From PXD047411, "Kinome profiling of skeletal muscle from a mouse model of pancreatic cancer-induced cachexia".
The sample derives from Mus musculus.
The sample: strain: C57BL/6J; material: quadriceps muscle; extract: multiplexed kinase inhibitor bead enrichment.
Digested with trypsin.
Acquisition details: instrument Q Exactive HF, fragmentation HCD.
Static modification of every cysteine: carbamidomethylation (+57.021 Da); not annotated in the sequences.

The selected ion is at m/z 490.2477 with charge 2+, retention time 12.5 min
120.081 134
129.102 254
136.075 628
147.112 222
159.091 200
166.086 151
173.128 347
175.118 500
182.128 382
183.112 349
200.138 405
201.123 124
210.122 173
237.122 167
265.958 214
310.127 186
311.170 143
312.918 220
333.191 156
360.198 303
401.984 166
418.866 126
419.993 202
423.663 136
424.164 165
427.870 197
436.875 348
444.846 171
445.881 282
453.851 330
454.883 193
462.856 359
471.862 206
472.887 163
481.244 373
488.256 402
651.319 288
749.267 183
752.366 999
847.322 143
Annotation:
175.118,y1 +R
360.198,y3 +GQ
488.256,y4 +Q
651.319,y5 +Y
752.366,y6 +T
210.122,b2-H2O
311.170,b3-H2O
200.138,a2
481.244,precursor-H2O++
136.075,Imm-Y
First choice: QVTYQGQR - high
Modifications: none
Elemental formula: C41H66N14O14
Monoisotopic mass: 978.4883 Da
Error: -7.6 ppm
Bond coverage: 5 of 7
Organism: Mus musculus